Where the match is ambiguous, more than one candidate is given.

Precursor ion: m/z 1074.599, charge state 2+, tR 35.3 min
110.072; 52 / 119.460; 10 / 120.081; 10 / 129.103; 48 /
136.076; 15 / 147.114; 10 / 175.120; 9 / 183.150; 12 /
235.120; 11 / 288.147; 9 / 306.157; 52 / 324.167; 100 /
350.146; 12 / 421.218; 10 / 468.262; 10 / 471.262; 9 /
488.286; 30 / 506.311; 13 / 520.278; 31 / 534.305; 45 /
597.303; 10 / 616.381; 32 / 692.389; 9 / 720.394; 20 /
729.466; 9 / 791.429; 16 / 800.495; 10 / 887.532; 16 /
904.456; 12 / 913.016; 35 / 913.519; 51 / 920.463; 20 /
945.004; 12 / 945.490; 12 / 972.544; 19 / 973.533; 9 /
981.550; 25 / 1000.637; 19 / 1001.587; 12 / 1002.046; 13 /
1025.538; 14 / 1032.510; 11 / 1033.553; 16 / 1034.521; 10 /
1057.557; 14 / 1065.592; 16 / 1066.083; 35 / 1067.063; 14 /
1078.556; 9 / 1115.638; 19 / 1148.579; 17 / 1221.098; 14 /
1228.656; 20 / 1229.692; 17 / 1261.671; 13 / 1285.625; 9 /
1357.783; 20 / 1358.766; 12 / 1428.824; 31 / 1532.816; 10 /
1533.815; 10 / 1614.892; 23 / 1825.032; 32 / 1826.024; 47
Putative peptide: VSHPIWAEIDLSAIKNNIK [high]
PTMs: none; Monoisotopic mass: 2147.1739 Da; Intensity explained: 75%; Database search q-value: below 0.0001; Source protein: Alanine racemase (alr, Q6LX41); Location: 2-20; Observed mass: 2147.183 Da; Order not shown by the fragments: V1-S2
Matched peaks: imm(H) 110.072; y1-H2O 129.103; y1 147.114; HP internal 235.120; b3-H2O 306.157; b3 324.167; b4 421.218; PIWA internal 468.262; y4-NH3 471.262; y4 488.286; a5 506.311; b5 534.305; PIWAE internal 597.303; y5 616.381; a6 692.389; b6 720.394; y6 729.466; b7 791.429; y7 800.495; y8 887.532; y16²⁺ 913.016; y16²⁺ iso1 913.519; b8 920.463; b17²⁺ 945.004; y17-H2O²⁺ 972.544; y17²⁺ 981.550; b9 1033.553; precursor-H2O²⁺ 1065.592; precursor-NH3²⁺ 1066.083; y10 1115.638; b10 1148.579; b11 1261.671; y12 1357.783; y13 1428.824; b14 1532.816; b14 iso1 1533.815; y14 1614.892; y16 1825.032; y16 iso1 1826.024

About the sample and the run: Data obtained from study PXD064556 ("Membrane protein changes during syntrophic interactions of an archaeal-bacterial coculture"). Species listed for the study: Nitratidesulfovibrio vulgaris str. Hildenborough and Methanococcus maripaludis S2. Sample conditions: treatment: monoculture; material: whole cells; medium: CCMA medium, anaerobic, 37 °C; time: stationary phase. Enzyme: trypsin. Data were collected with HCD fragmentation on Orbitrap Exploris 480.